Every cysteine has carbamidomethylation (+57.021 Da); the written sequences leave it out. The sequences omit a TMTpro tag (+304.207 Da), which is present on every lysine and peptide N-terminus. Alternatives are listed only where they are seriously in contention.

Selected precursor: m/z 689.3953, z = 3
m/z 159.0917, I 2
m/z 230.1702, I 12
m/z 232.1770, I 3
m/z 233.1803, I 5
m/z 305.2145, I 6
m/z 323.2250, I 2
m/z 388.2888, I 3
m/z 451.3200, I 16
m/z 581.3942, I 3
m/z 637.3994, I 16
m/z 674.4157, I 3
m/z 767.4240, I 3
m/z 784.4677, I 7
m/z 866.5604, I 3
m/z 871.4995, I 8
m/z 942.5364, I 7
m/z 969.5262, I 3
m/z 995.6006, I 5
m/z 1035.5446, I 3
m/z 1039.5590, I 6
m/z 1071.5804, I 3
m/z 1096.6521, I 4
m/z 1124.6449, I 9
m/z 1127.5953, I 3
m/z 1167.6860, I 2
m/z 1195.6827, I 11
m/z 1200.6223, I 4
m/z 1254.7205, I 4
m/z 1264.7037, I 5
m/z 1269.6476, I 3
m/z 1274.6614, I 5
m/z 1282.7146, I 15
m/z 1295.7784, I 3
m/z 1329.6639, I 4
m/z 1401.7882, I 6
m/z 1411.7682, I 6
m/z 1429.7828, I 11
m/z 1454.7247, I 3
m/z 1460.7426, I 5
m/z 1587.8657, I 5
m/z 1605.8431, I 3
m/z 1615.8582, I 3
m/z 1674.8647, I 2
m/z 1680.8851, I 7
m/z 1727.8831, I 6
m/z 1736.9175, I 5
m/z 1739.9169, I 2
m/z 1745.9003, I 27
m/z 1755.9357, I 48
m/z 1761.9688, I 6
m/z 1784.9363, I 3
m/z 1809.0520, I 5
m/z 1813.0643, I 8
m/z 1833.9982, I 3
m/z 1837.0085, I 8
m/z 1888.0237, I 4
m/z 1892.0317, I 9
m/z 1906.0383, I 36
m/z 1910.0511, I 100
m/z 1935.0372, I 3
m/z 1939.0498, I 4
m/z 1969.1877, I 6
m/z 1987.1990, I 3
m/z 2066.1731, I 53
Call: KEEEASFWK (prob. 0.99)
Modified residues: only the fixed ones | Formula: C77[13C]21H151N15[15N]6O26 | Precursor error: -1.2 ppm | Explained intensity: 37% | Cleavages seen: 8 of 8 | Source protein: Similar to human chromosome 1 open reading frame 198 (C19h1orf198, D3ZY47) | Residues: 185-193
Matched peaks: W immonium (159.0917); intact tag (305.2145); y1 (451.3200); y2 (637.3994); y3 (784.4677); b2 (866.5604); y4 (871.4995); y5 (942.5364); b3 (995.6006); y6 (1071.5804); a4 (1096.6521); b4 (1124.6449); a5 (1167.6860); b5 (1195.6827); y7 (1200.6223); a6 (1254.7205); b6-H2O (1264.7037); b6 (1282.7146); y8 (1329.6639); a7 (1401.7882); b7-H2O (1411.7682); b7 (1429.7828); a8 (1587.8657); b8 (1615.8582); parent (2066.1731)

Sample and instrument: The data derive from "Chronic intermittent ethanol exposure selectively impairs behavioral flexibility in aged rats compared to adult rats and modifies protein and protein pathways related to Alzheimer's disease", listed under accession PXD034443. organism=Rattus norvegicus. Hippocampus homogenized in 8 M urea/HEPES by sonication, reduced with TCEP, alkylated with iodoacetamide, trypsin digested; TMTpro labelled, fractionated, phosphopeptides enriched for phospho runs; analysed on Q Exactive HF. Experimental condition: material: hippocampus; time: young adult (8 weeks old at start); tmt mix: ethanol gavage and water gavage rats; fraction: 5. The proteins were cleaved with trypsin. For these measurements the instrument was Q Exactive HF.